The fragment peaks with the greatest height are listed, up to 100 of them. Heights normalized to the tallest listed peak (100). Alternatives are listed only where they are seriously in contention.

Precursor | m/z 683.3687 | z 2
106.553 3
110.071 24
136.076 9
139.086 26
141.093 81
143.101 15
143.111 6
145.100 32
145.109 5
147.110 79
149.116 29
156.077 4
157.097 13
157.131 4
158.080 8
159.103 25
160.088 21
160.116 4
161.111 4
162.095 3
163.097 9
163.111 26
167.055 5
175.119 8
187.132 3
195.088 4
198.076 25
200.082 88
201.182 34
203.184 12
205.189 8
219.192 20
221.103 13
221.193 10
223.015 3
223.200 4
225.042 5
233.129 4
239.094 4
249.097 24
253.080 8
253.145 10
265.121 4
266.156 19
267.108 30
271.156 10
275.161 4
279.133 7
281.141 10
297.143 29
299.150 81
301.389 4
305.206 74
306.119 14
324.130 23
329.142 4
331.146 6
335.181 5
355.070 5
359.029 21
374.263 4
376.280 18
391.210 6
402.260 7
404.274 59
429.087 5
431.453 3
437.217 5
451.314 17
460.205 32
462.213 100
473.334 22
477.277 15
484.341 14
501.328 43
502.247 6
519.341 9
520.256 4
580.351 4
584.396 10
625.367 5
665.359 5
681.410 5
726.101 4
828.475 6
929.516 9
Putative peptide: EHGLTFTEK[iTRAQ8plex] (confidence 90%)
Formula: C54[13C]7H96N15[15N]O19; Monoisotopic mass: 1364.7243 Da; Intensity explained: 11%; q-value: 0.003; Organism: Penaeus vannamei; Order taken from the database: E1-H2
Ion assignments:
- 267.11: b2
- 110.07: imm H
- 249.10: b2-H2O
- 324.13: b3
- 451.31: y1
- 306.12: b3-H2O
- 929.52: y5
- 828.48: y4
- 681.41: y3
- 437.22: b4
- 520.26: b5-H2O
- 580.35: y2

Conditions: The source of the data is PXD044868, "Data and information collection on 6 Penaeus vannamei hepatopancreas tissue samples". Source organism: Penaeus vannamei. The sample: material: hepatopancreas; treatment: white spot syndrome virus infection; time: 12 h post infection. Protease used: trypsin. The peptides were measured on Q Exactive HF.